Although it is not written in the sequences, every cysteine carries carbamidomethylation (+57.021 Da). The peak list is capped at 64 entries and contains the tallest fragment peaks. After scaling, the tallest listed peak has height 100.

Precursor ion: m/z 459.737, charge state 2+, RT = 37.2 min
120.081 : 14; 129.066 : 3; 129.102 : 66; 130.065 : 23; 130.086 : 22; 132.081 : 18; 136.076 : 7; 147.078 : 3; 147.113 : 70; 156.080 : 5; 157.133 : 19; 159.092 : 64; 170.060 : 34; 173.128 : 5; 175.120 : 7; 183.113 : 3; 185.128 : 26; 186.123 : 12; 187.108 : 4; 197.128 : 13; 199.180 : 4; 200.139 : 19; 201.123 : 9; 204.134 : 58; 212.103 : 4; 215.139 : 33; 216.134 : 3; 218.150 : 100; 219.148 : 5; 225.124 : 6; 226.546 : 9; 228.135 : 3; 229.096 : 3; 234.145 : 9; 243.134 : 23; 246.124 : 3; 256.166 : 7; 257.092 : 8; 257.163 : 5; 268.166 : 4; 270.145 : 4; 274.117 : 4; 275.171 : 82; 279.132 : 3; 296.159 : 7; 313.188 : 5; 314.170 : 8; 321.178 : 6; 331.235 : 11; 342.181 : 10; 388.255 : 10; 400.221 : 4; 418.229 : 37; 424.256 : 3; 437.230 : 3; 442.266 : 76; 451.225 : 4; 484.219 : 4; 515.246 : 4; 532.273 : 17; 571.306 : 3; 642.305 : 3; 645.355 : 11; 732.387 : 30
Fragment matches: y1 (147.113); y2 (234.145); y3 (321.178); y4 (418.229); y5 (532.273); y6 (645.355); y7 (732.387); b2 (274.117); y1-H2O (129.102); y1-NH3 (130.086); y2-H2O (216.134); y4-H2O (400.221); y5-NH3 (515.246); b4-NH3 (484.219); a2 (246.124); precursor-NH3++ (451.225); imm W (159.092)
Potential peptides: {"WSINPSSK": 0.99}
Modifications: none; Intensity explained: 33%; Cleavages seen: 7 of 7; Source protein: ABC-type dipeptide transport system, periplasmic component (Ferpe_0761, H9UBI5); Residues: 344-351; Peptide ends: one end was not made by the enzyme

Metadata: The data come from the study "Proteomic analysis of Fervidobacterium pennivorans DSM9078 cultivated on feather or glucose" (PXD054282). The biological material was derived from Fervidobacterium pennivorans DSM 9078. Sample conditions: strain: DSM 9078; genome: CP003260. Cleavage enzyme: trypsin. The mass spectrometer was Orbitrap Exploris 480.